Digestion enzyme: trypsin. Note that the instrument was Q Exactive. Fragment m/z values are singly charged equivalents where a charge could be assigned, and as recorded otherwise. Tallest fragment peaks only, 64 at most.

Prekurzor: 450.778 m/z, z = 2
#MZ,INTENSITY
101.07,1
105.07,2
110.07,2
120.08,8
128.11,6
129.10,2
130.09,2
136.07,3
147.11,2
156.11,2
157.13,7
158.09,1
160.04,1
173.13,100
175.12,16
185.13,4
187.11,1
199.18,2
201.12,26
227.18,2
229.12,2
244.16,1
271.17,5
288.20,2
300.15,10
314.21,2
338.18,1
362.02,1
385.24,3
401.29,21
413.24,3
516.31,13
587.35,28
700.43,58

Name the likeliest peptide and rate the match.
SILADILR
Estimated confidence: confident
Close rivals: none

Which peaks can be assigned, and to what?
{"173.13": "a2", "700.43": "y6", "587.35": "y5", "201.12": "b2", "401.29": "y3", "175.12": "y1", "516.31": "y4", "300.15": "internal LAD", "157.13": "internal LA-CO", "271.17": "y2-NH3", "185.13": "internal LA", "413.24": "internal ILAD", "385.24": "b4", "288.20": "y2", "199.18": "internal IL-CO", "314.21": "b3", "229.12": "internal DI", "227.18": "internal IL", "158.09": "y1-NH3"}